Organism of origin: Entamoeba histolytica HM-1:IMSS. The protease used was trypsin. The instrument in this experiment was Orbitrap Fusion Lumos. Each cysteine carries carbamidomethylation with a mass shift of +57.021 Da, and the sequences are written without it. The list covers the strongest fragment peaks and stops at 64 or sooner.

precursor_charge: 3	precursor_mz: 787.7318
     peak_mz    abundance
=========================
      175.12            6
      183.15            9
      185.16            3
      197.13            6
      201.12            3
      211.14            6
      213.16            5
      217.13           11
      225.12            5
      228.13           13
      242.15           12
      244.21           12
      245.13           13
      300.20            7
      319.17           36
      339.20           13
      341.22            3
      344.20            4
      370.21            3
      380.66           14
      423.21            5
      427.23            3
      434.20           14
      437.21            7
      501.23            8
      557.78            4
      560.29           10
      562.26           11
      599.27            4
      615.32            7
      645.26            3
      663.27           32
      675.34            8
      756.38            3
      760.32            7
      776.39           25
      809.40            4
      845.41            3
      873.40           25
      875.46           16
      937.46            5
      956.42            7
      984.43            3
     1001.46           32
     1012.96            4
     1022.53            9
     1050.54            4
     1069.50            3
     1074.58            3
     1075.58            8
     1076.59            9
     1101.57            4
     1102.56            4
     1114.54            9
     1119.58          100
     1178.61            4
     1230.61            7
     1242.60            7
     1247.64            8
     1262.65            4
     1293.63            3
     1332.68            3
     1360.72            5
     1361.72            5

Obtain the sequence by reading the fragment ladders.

For precursor m/z 787.7318 and charge 3+: neutral mass 2360.174 Da.

y ladder (C-terminus first), start = water + proton (19.018):
y1 175.12: +156.10 = R
y3 319.17: +144.05 = a gap that fits G + S (order open)
y4 434.20: +115.03 = maybe D
y5 562.26: +128.06 = Q
y6 675.34: +113.08 = L/I
y7 776.39: +101.05 = T
y8 875.46: +99.07 = V
y9 1022.53: +147.07 = F
y10 1119.58: +97.05 = P
y11 1247.64: +128.06 = Q
y12 1360.72: +113.08 = L/I
Last y ion to whole peptide (MH+): 1000.46 = an unread stretch

The b series goes from the N-terminus, and its starting value is a proton (1.007):
b? 663.27: +662.26 = an unread stretch
b? 760.32: +97.05 = P
b? 873.40: +113.08 = L/I
b? 1001.46: +128.06 = Q
b? 1114.54: +113.08 = L/I
b? 1242.60: +128.06 = Q

Combined: <662.26>PLQLQPFVTLQ<115.03><144.05>R. These steps give only the mass of each gap. L is written for L/I.

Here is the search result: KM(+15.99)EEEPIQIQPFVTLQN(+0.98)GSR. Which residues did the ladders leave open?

662.26 = KM(+15.99)EEE (calculated 662.258)
115.03 = N(+0.98) (calculated 115.027)
144.05 = GS (calculated 144.053)
The peptide's calculated mass is 2360.168 Da.

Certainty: 0.99
Fragment assignments: 175.12 = y1 +R, 319.17 = y3 +GS, 434.20 = y4 +N(+0.98), 562.26 = y5 +Q, 675.34 = y6 +L, 776.39 = y7 +T, 875.46 = y8 +V, 1022.53 = y9 +F, 1119.58 = y10 +P, 560.29 = y10++, 1247.64 = y11 +Q, 1360.72 = y12 +I, 663.27 = b5, 760.32 = b6 +P, 380.66 = b6++, 873.40 = b7 +I, 437.21 = b7++, 1001.46 = b8 +Q, 501.23 = b8++, 1114.54 = b9 +I, 557.78 = b9++, 1242.60 = b10 +Q, 1101.57 = y10-H2O, 1102.56 = y10-NH3, 1230.61 = y11-NH3, 615.32 = y11-H2O++, 599.27 = b5-CH4SO, 645.26 = b5-H2O, 809.40 = b7-CH4SO, 937.46 = b8-CH4SO, 984.43 = b8-NH3, 1050.54 = b9-CH4SO, 1178.61 = b10-CH4SO, 845.41 = a7, 183.15 = internal PI-CO, 201.12 = internal VT, 211.14 = internal PI, 217.13 = internal PF-CO, 242.15 = internal IQ, 245.13 = internal PF, 339.20 = internal PIQ, 344.20 = internal PFV, 370.21 = internal QIQ, 1361.72 = y12 13C